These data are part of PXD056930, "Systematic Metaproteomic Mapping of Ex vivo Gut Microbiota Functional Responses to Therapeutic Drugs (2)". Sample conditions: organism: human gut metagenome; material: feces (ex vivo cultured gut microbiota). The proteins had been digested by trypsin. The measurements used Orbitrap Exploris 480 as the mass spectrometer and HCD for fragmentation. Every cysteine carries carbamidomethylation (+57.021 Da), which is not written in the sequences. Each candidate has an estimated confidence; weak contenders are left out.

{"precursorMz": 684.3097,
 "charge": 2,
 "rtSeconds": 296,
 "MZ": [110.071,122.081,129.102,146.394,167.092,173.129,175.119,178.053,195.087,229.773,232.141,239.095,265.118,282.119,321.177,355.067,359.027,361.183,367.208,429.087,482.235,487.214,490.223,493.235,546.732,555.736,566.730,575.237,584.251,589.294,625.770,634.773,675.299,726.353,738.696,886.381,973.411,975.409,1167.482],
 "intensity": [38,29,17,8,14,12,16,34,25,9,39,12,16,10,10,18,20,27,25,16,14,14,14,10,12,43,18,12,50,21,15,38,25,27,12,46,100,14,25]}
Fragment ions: 175.119 y1 | 232.141 y2 | 361.183 y3 | 490.223 y4 | 589.294 y5 | 726.353 y6 | 886.381 y7 | 973.411 y8 | 487.214 y8^2 | 555.736 y9^2 | 1167.482 y10 | 584.251 y10^2 | 634.773 y11^2 | 482.235 b5 | 546.732 y9-H2O^2 | 575.237 y10-H2O^2 | 625.770 y11-H2O^2 | 173.129 a2 | 675.299 precursor-H2O^2 | 167.092 internal GH-CO | 195.087 internal GH | 282.119 internal GHS | 110.071 immonium H
Candidates, best first: {"VTGHSCHVEEGR": "99%"}
Elemental formula: C54H86N20O20S
Intensity explained: 70%
Bond coverage: 11 of 11
Precursor neutral mass: 1366.605 Da